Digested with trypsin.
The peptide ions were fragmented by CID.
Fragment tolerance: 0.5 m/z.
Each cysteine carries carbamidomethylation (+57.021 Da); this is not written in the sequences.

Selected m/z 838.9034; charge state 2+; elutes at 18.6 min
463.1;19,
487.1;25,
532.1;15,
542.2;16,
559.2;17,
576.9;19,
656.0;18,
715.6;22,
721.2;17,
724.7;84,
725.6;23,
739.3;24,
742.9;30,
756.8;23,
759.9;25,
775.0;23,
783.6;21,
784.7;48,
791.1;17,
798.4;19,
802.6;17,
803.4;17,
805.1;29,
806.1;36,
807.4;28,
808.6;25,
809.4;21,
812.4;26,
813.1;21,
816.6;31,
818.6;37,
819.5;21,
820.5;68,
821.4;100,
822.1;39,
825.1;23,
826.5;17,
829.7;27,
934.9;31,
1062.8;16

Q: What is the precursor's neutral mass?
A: Evaluating 2 × (m/z − 1.00728) gives 1675.792 Da.

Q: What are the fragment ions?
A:
m/z 463.1: y4
m/z 721.2: y6 +EE
m/z 820.5: y7 +V
m/z 724.7: y12 2+
m/z 487.1: b4
m/z 803.4: y7-NH3

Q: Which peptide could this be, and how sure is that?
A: VEEEQKNVEEQTSK
Confidence: 0.98
Close rivals: n/a

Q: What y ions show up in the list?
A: y4, y6, y7 and y12.